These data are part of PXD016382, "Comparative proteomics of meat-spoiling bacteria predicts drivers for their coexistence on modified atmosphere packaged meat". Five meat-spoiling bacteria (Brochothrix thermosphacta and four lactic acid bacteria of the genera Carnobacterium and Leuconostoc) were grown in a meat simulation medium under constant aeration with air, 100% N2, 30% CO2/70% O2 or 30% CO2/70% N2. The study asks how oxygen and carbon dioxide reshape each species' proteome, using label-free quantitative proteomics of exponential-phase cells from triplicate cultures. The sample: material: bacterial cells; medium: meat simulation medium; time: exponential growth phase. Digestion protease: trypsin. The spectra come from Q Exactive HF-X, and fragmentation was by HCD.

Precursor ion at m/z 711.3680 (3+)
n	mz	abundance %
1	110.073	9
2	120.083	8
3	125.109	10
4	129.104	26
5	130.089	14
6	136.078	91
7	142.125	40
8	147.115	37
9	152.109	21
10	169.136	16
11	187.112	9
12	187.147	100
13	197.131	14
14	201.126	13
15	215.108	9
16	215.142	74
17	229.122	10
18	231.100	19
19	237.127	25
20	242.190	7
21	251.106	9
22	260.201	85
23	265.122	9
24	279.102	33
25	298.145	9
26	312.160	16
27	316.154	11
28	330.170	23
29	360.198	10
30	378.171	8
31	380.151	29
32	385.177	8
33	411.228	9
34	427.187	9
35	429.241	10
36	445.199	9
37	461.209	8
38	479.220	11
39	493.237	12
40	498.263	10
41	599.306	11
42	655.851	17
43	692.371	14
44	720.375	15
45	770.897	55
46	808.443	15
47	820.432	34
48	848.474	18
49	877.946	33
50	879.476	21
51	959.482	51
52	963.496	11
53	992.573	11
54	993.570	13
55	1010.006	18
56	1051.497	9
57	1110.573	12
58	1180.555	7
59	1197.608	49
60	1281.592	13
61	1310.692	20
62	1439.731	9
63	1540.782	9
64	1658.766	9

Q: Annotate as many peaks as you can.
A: 147.115 = y1, 260.201 = y2, 692.371 = y6, 848.474 = y7, 963.496 = y8, 1110.573 = y9, 1197.608 = y10, 599.306 = y10^2, 1310.692 = y11, 655.851 = y11^2, 1439.731 = y12, 720.375 = y12^2, 1540.782 = y13, 770.897 = y13^2, 820.432 = y14^2, 877.946 = y15^2, 959.482 = y16^2, 1010.006 = y17^2, 215.142 = b2, 493.237 = b4, 129.104 = y1-H2O, 130.089 = y1-NH3, 242.190 = y2-H2O, 197.131 = b2-H2O, 360.198 = b3-H2O, 187.147 = a2, 187.112 = internal-DV-CO, 201.126 = internal-VT, 215.108 = internal-DV, 231.100 = internal-TE, 237.127 = internal-TY-CO, 251.106 = internal-YD-CO, 265.122 = internal-TY, 279.102 = internal-YD, 298.145 = internal-DVT-H2O, 316.154 = internal-DVT, 378.171 = internal-YDV, 380.151 = internal-TYD, 445.199 = internal-DVTE, 479.220 = internal-TYDV, 120.083 = imm F, 136.078 = imm Y

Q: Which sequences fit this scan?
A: LTYDVTEISFDRPGYDLK
Confidence: very strong, 99%
Alternative assignments: none close
Likely interfering peptide: LDTVIAGVYNISR/2 at m/z 710.90, with 229.122 = b2, 330.170 = b3, 429.241 = b4, 808.443 = y7, 879.476 = y8, 992.573 = y9